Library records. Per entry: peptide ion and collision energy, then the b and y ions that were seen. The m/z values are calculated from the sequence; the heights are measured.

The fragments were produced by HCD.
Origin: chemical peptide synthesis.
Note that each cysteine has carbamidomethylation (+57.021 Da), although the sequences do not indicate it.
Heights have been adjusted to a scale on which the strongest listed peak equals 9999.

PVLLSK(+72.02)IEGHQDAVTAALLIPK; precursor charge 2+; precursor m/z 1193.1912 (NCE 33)
-----
244.166 (9999) y2
730.891 (9628) b13++
310.213 (8749) b3
830.949 (4492) b15++
695.372 (4057) b12++
197.128 (3440) b2
780.425 (2956) b14++
1460.774 (2873) b13
147.113 (2512) y1
1559.843 (2500) b14
1916.049 (2317) b18
423.297 (2148) b4
710.445 (2005) b6
1274.710 (1565) b11
510.329 (1249) b5
-----

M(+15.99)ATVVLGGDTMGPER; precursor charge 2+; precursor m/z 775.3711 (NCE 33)
-----
175.119 (9999) y1
919.394 (7773) y9
219.080 (5859) b2
1032.478 (4604) y10
1131.546 (3288) y11
320.127 (2600) b3
690.324 (1916) y6
1230.615 (1197) y12
458.236 (1119) y4
862.372 (1091) y8
401.214 (912) y3
419.196 (871) b4
-----

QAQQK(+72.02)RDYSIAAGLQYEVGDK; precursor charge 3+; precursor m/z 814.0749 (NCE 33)
-----
147.113 (9999) y1
1150.574 (9481) y11
814.894 (8847) y15++
1008.500 (7211) y9
1079.537 (5595) y10
418.230 (3813) y4
319.161 (2788) y3
757.380 (2054) y14++
200.103 (1872) b2
1263.658 (1869) y12
547.272 (1806) y5
540.272 (1484) y10++
710.336 (1467) y6
262.140 (987) y2
-----

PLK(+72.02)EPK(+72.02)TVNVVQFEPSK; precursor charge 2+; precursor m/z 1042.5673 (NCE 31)
-----
540.303 (9999) b4
411.260 (9120) b3
1544.832 (8627) y13
331.198 (6215) y3
772.920 (3520) y13++
1673.875 (1971) y14
735.367 (1623) y6
834.436 (1559) y7
460.240 (1339) y4
1247.663 (1290) y11
1047.547 (1225) y9
607.309 (1158) y5
211.144 (898) b2
1146.615 (850) y10
147.113 (670) y1
938.519 (591) b7
1250.699 (579) b10
837.472 (551) b6
234.145 (525) y2
937.499 (429) y15++
625.853 (425) b10++
1349.767 (364) b11
933.504 (363) y8
1873.991 (278) y15
1447.779 (272) y12
637.356 (262) b5
1624.895 (244) b13
1151.631 (204) b9
675.387 (154) b11++
969.515 (150) b16++
576.319 (139) b9++
1037.588 (138) b8
812.951 (123) b13++
1753.937 (104) b14
1477.826 (101) b12
994.041 (88) y16++
-----

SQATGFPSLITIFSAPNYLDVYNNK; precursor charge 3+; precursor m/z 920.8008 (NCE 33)
-----
1239.600 (9999) y10
216.098 (8261) b2
538.262 (6220) y4
147.113 (5624) y1
287.135 (5214) b3
1028.505 (4687) y8
637.330 (4072) y5
752.357 (3938) y6
592.273 (3437) b6
261.156 (2993) y2
-----

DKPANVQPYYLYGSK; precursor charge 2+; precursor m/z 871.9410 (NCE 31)
-----
990.493 (9999) y8
750.380 (4492) y13++
454.230 (4128) y4
1118.552 (3183) y9
291.166 (2998) y3
1499.753 (2978) y13
147.113 (2015) y1
567.314 (1867) y5
814.428 (1697) y14++
850.442 (1421) b8
1331.663 (1415) y11
244.129 (1394) b2
1217.620 (1343) y10
730.377 (1324) y6
753.389 (1269) b7
234.145 (1102) y2
893.440 (837) y7
625.330 (586) b6
341.182 (466) b3
526.262 (429) b5
412.219 (425) b4
1402.700 (416) y12
588.788 (365) b10++
666.335 (301) y11++
1289.652 (184) b11
645.330 (158) b11++
1509.737 (134) b13
609.314 (124) y10++
1013.505 (97) b9
425.725 (74) b8++
-----

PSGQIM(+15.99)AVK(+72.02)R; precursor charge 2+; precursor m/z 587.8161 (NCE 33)
-----
692.376 (9999) y5
1077.572 (9540) y9
370.172 (8500) b4
805.460 (7162) y6
990.540 (7026) y8
545.341 (6459) y4
185.092 (5502) b2
175.119 (4831) y1
474.303 (4597) y3
375.235 (3330) y2
483.256 (2383) b5
242.114 (2129) b3
933.519 (1636) y7
630.292 (640) b6
701.329 (613) b7
495.774 (464) y8++
403.234 (448) y6++
800.397 (422) b8
346.692 (346) y5++
-----

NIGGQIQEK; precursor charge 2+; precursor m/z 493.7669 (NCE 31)
-----
759.400 (9999) y7
228.134 (9213) b2
147.113 (7729) y1
404.214 (6567) y3
276.155 (4101) y2
380.203 (1942) y7++
872.484 (1857) y8
583.320 (915) b6
259.153 (798) y4++
517.298 (664) y4
436.745 (616) y8++
285.156 (28) b3
-----

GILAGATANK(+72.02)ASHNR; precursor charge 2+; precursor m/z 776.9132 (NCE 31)
-----
412.255 (9999) b5
483.293 (8549) b6
289.162 (7172) y2
175.119 (5795) y1
284.197 (3112) b3
355.234 (2568) b4
584.340 (1980) b7
1127.605 (1252) b12
655.377 (975) b8
171.113 (767) b2
564.306 (426) b12++
485.272 (76) b10++
-----